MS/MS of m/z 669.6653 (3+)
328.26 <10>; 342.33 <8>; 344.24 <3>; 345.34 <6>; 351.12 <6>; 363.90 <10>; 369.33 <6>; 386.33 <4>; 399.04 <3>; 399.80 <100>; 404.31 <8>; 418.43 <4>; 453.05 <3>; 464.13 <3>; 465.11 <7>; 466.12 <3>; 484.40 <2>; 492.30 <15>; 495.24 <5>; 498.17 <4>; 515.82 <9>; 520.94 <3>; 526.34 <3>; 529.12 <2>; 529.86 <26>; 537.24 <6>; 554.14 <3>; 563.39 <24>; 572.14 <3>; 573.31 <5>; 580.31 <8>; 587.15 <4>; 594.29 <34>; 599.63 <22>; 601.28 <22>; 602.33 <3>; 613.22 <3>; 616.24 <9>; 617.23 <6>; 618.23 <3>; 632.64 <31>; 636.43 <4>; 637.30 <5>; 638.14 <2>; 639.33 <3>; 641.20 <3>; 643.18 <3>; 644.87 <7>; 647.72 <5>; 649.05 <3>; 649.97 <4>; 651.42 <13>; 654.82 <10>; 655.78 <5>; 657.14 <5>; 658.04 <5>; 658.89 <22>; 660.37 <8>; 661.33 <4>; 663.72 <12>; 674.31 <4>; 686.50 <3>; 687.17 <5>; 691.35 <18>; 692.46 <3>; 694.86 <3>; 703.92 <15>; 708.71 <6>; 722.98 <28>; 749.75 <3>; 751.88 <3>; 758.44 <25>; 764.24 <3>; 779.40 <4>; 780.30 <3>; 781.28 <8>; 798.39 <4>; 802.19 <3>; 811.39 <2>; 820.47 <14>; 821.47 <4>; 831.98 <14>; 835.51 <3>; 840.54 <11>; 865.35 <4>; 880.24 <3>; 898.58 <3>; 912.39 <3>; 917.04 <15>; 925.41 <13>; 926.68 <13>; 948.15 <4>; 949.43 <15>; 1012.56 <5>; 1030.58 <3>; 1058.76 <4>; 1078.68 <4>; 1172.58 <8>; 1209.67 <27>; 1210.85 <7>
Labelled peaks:
328.26  y2-NH3
345.34  y2
386.33  b1
399.80  b5^2+
492.30  y3
526.34  a3
529.86  b7^2+
563.39  y4
594.29  b8^2+
658.89  b9^2+
663.72  precursor-H2O^3+
691.35  y5
692.46  y5 iso1
722.98  b10^2+
758.44  b11^2+
798.39  b5
811.39  y13^2+
820.47  y6
821.47  y6 iso1
831.98  b12^2+
917.04  b13^2+
949.43  y7
1209.67  y9
1210.85  y9 iso1
Sequence: (tmt)-RPAEDMEEEQAFK(ac)R
Match confidence: very strong
Not ruled out: none close
Modifications: a TMT 6/10/11-plex tag on the N-terminus and acetylation on K13
Formula: C82[13C]4H136N23[15N]O29S
Matched intensity: 49%
Bonds covered: 9 of 13
Source protein: Heterogeneous nuclear ribonucleoprotein K (HNRNPK, P61978)
Organism: Homo sapiens
Stretches of unproven order: P2-D5, M6-E7

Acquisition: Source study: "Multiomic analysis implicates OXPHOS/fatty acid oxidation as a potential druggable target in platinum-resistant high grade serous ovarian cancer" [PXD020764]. Taxon: Homo sapiens. Proteolytic enzyme: trypsin. Instrument used: Orbitrap Fusion. Fragmentation used: CID. The fragment scans are low resolution (about ±0.5 m/z).